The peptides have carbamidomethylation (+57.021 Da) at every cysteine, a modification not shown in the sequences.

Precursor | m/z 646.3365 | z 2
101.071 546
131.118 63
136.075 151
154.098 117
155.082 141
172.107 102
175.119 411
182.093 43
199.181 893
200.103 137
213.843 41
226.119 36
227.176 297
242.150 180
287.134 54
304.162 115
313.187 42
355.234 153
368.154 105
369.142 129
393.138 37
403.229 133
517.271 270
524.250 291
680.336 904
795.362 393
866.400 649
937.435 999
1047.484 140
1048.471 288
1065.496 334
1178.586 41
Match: LLQAADYNVER (prob. 99%)
Modifications: none
Error: +1.3 ppm
Cleavages seen: 10 of 10
From protein: ATP-dependent Clp protease ATP-binding subunit ClpX (clpX, N0B361)
Precursor neutral mass: 1290.658 Da
Residues whose order the peaks leave open: none
Ion assignments:
y1	175.119
y2	304.162
y3	403.229
y4	517.271
y5	680.336
y6	795.362
y7	866.400
y8	937.435
y9	1065.496
y10	1178.586
b2	227.176
b3	355.234
y2-NH3	287.134
y9-H2O	1047.484
y9-NH3	1048.471
y9-H2O++	524.250
a2	199.181
int QA-CO	172.107
int QA	200.103
int LQ	242.150
int LQA	313.187
int DYN	393.138
Q immonium	101.071
Y immonium	136.075

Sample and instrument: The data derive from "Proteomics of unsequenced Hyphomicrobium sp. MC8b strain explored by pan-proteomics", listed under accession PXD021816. This one is from Hyphomicrobium sp. MC8b. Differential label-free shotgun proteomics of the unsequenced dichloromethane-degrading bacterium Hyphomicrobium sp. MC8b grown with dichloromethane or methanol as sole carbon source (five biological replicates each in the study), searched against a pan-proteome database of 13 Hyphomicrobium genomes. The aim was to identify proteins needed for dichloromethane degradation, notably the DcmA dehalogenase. The enzyme used for digestion was trypsin. The measurements were made on Q Exactive HF.